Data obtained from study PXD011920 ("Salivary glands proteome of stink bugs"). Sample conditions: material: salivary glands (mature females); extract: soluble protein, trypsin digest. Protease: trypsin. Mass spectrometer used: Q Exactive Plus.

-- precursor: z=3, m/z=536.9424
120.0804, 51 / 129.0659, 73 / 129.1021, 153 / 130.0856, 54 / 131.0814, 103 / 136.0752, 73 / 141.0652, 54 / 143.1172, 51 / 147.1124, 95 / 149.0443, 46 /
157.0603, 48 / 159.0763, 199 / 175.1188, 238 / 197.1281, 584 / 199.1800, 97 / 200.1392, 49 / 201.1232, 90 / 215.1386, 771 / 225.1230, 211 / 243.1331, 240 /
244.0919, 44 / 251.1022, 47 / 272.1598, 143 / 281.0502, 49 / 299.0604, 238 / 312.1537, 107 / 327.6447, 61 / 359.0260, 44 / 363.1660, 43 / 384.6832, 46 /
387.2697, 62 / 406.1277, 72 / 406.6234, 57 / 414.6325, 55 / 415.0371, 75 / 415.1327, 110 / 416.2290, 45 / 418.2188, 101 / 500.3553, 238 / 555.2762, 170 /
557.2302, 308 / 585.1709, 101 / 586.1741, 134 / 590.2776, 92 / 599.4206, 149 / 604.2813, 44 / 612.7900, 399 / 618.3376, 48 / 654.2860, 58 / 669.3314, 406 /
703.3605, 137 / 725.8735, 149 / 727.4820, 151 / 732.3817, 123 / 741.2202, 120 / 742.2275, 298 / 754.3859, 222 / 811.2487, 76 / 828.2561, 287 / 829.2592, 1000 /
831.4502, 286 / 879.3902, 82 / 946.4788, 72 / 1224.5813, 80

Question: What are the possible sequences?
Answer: TGLIDYDKLEENAK (0.99)

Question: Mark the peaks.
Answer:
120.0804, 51 [?] / 129.0659, 73 [?] / 129.1021, 153 [y1-H2O] / 130.0856, 54 [y1-NH3] / 131.0814, 103 [a2] / 136.0752, 73 [imm(Y)] / 141.0652, 54 [b2-H2O] / 143.1172, 51 [?] / 147.1124, 95 [y1] / 149.0443, 46 [?] /
157.0603, 48 [?] / 159.0763, 199 [b2] / 175.1188, 238 [?] / 197.1281, 584 [?] / 199.1800, 97 [?] / 200.1392, 49 [y2-H2O] / 201.1232, 90 [y2-NH3] / 215.1386, 771 [?] / 225.1230, 211 [?] / 243.1331, 240 [?] /
244.0919, 44 [?] / 251.1022, 47 [?] / 272.1598, 143 [b3] / 281.0502, 49 [?] / 299.0604, 238 [?] / 312.1537, 107 [?] / 327.6447, 61 [?] / 359.0260, 44 [?] / 363.1660, 43 [?] / 384.6832, 46 [?] /
387.2697, 62 [?] / 406.1277, 72 [?] / 406.6234, 57 [?] / 414.6325, 55 [?] / 415.0371, 75 [?] / 415.1327, 110 [?] / 416.2290, 45 [y7++] / 418.2188, 101 [?] / 500.3553, 238 [?] / 555.2762, 170 [y9++] /
557.2302, 308 [?] / 585.1709, 101 [?] / 586.1741, 134 [?] / 590.2776, 92 [y5] / 599.4206, 149 [?] / 604.2813, 44 [y10-NH3++] / 612.7900, 399 [y10++] / 618.3376, 48 [?] / 654.2860, 58 [?] / 669.3314, 406 [y11++] /
703.3605, 137 [y6] / 725.8735, 149 [y12++] / 727.4820, 151 [?] / 732.3817, 123 [?] / 741.2202, 120 [?] / 742.2275, 298 [?] / 754.3859, 222 [y13++] / 811.2487, 76 [?] / 828.2561, 287 [?] / 829.2592, 1000 [?] /
831.4502, 286 [y7] / 879.3902, 82 [?] / 946.4788, 72 [y8] / 1224.5813, 80 [y10]

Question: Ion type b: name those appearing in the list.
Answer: b2 and b3.

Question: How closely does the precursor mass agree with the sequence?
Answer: The calculated value is m/z 536.9420, and the resulting error is +0.7 ppm.

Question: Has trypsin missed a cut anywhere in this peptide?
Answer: The sequence shows 1: after K8.